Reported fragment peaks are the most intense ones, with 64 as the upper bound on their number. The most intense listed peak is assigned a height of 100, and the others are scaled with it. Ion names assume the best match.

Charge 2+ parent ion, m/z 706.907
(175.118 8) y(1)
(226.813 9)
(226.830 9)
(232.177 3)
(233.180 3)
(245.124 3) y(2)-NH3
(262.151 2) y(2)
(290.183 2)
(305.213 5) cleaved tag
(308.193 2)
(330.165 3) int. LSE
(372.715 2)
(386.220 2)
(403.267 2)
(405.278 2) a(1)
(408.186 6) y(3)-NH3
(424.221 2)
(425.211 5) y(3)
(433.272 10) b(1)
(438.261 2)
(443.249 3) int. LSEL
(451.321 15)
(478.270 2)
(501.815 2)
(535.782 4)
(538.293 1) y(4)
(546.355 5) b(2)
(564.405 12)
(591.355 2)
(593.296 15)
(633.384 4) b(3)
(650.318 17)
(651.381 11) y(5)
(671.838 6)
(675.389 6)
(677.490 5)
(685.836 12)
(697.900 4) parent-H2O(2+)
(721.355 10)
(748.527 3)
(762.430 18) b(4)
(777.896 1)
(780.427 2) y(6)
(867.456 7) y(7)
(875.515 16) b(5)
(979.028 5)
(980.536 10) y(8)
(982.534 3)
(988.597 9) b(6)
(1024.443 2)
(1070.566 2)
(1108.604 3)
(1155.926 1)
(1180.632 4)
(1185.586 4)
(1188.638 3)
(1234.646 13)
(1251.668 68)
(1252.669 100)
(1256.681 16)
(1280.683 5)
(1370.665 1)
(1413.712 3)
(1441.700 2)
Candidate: [TMTpro]-QLSELIYSR (high, 99%)
Calculated mass: 1411.7996 Da
Cleavages seen: 8 of 8
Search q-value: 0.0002
Precursor neutral mass: 1411.799 Da
Likely interfering peptide: [TMTpro]-RFFAEDDNAAILK[TMTpro], charge 3, m/z 706.73; its peaks: 451.321: y(1), 564.405: y(2), 677.490: y(3), 748.527: y(4), 1185.586: b(7), 1370.665: b(9), 1441.700: b(10)

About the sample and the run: Peptides were generated by digestion with trypsin. Which instrument? Orbitrap Fusion Lumos.